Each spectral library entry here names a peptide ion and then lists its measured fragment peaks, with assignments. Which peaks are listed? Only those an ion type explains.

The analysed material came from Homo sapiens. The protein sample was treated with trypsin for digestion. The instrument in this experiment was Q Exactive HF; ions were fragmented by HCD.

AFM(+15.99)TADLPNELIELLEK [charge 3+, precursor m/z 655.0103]
147.113, 0.15 y1
212.103, 0.27 int PN
227.175, 0.13 int LI
243.134, 0.31 int EL
258.146, 0.19 y2-H2O
276.156, 0.18 y2
341.144, 0.29 int PNE
356.217, 0.29 int ELI
389.241, 0.18 y3
502.322, 0.26 y4
631.368, 0.75 y5
653.255, 0.22 b6
744.448, 1.00 y6
748.333, 0.27 b7-H2O
766.350, 0.25 b7
857.537, 0.54 y7
ID confidence: 99%

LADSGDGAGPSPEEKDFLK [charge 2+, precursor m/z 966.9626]
147.113, 0.31 y1
157.134, 0.29 a2
185.128, 0.15 b2
260.197, 0.29 y2
300.156, 0.58 b3
407.266, 0.19 y3
484.240, 0.14 int PEEK
522.294, 0.19 y4
559.238, 0.18 b6
650.387, 0.18 y5
687.848, 0.30 y13(2+)
779.432, 0.14 y6
874.901, 0.15 y17(2+)
910.416, 0.16 y18(2+)
1005.521, 0.91 y8
1189.615, 0.90 y10
1228.608, 0.18 y11-H2O
1246.623, 1.00 y11
1374.693, 0.54 y13
1489.702, 0.16 y14
ID confidence: 99%

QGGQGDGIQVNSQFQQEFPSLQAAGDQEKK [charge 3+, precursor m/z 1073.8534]
243.109, 0.12 b3
245.128, 0.08 int FP
258.108, 0.10 int QE
275.207, 0.08 y2
354.139, 0.17 b4-NH3
411.161, 0.09 b5-NH3
525.205, 0.09 b6-H2O
526.192, 0.11 b6-NH3
532.309, 0.10 y4
544.286, 0.11 y10(2+)
583.207, 0.16 b7-NH3
636.333, 0.29 y12(2+)
695.311, 0.12 b8-H2O
696.299, 0.16 b8-NH3
704.355, 0.29 y6
709.868, 0.12 y13(2+)
713.325, 0.13 b8
775.390, 0.24 y7
823.365, 0.15 b9-H2O
829.397, 0.08 y8-NH3
846.434, 0.37 y8
922.430, 0.15 b10-H2O
940.447, 0.10 b10
957.468, 0.18 y9-NH3
974.489, 0.20 y9
1036.485, 0.08 b11-H2O
1054.484, 0.11 b11
1087.565, 0.10 y10
1140.534, 0.11 y20(2+)
1174.607, 0.13 y11
1175.608, 0.14 y11 M+1
1245.601, 0.10 y22-NH3(2+)
1253.633, 0.08 y12-H2O
1254.620, 0.18 y12-NH3
1271.660, 1.00 y12
1418.734, 0.29 y13
1547.761, 0.18 y14
1658.800, 0.10 y15-NH3
ID confidence: 99%

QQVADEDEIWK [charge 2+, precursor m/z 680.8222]
101.071, 0.27 a1
102.055, 0.16 E immonium
129.102, 0.83 y1-H2O
130.086, 0.25 y1-NH3
143.118, 0.15 int VA-CO
147.113, 0.46 y1
159.092, 0.49 W immonium
171.113, 0.09 int VA
239.114, 0.47 b2-H2O
240.098, 1.00 b2-NH3
245.077, 0.19 int DE
257.124, 0.30 b2
272.177, 0.08 int IW-CO
300.171, 0.11 int IW
315.181, 0.07 y2-H2O
316.164, 0.14 y2-NH3
333.192, 0.92 y2
338.182, 0.18 b3-H2O
339.165, 0.47 b3-NH3
358.162, 0.07 int DEI
360.103, 0.09 int DED
409.217, 0.08 b4-H2O
446.277, 0.20 y3
489.147, 0.15 int DEDE
524.244, 0.17 b5-H2O
575.320, 0.16 y4
671.817, 0.34 p-H2O(2+)
690.347, 0.12 y5
768.314, 0.17 b7-H2O
819.386, 0.19 y6
897.358, 0.41 b8-H2O
934.415, 0.46 y7
1005.451, 0.61 y8
1010.439, 0.23 b9-H2O
1104.520, 0.27 y9
ID confidence: 99%